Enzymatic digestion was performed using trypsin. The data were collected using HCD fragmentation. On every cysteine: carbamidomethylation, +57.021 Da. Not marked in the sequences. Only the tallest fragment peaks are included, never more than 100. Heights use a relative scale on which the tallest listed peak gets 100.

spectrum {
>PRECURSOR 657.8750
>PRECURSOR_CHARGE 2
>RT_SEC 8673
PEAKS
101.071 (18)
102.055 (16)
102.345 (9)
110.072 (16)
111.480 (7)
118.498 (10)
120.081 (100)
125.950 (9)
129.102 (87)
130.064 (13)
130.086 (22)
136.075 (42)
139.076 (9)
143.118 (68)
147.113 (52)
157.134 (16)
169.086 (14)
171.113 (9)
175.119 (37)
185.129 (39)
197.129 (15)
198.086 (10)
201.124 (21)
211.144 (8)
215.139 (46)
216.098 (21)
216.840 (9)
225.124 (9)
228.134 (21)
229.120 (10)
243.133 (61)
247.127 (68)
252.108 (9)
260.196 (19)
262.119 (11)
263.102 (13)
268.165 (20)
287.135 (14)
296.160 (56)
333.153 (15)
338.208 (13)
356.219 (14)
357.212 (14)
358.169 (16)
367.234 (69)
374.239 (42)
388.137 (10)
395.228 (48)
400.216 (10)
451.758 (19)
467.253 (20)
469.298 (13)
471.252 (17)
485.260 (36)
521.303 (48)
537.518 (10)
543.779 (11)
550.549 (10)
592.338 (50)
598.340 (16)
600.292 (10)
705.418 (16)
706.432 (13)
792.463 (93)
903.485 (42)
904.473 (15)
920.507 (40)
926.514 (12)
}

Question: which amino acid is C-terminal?
K = lysine.

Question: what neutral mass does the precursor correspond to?
Computed: 1313.735 Da. Method: (m/z − 1.00728) × 2.

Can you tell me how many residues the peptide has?
Peptide length = 12 residues.

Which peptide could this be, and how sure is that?
[Gln->pyro-Glu]-QLAVQSLAFNLK (99%)

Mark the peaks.
101.071 [immonium Q], 120.081 [immonium F], 129.102 [y1-H2O], 130.086 [y1-NH3], 147.113 [y1], 197.129 [a2], 225.124 [b2], 260.196 [y2], 268.165 [a3], 296.160 [b3], 333.153 [internal-AFN], 357.212 [y3-NH3], 367.234 [a4], 374.239 [y3], 395.228 [b4], 400.216 [internal-QSLA], 451.758 [y8-H2O^2], 521.303 [y4], 592.338 [y5], 705.418 [y6], 792.463 [y7], 903.485 [y8-NH3], 920.507 [y8]